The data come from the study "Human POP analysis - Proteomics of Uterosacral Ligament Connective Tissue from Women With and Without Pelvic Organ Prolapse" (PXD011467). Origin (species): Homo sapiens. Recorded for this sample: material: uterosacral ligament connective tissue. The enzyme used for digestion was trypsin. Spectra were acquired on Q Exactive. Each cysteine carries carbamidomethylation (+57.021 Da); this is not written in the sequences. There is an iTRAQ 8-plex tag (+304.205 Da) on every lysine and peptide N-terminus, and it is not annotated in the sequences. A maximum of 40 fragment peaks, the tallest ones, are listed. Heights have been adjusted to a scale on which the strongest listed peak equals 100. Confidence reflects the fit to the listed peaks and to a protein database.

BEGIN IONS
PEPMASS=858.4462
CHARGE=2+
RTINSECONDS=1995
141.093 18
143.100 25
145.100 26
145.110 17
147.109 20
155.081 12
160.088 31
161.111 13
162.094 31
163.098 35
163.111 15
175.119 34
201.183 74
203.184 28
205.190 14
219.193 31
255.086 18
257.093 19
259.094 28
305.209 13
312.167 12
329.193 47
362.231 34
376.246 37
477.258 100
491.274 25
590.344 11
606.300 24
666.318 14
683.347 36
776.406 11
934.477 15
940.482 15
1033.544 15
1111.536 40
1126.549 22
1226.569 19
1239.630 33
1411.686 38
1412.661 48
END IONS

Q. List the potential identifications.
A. GDIGETGVPGAEGPR, probability 99%

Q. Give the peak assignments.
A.
mz,ion
175.119,y(1)+
312.167,y(3)-NH3+
329.193,y(3)+
362.231,b(1)+
477.258,b(2)+
590.344,b(3)+
666.318,y(7)-NH3+
683.347,y(7)+
776.406,b(5)+
934.477,b(7)+
940.482,y(10)+
1033.544,b(8)+
1126.549,y(12)+
1239.630,y(13)+

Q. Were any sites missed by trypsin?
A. No.

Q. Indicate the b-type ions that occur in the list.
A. b1, b2, b3, b5, b7 and b8.

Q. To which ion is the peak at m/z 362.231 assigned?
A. Peak at m/z 362.231, assigned b(1)+: the first residue (G), charge 1+.

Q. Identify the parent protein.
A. Adiponectin (ADIPOQ, Q15848), residues 78 to 92.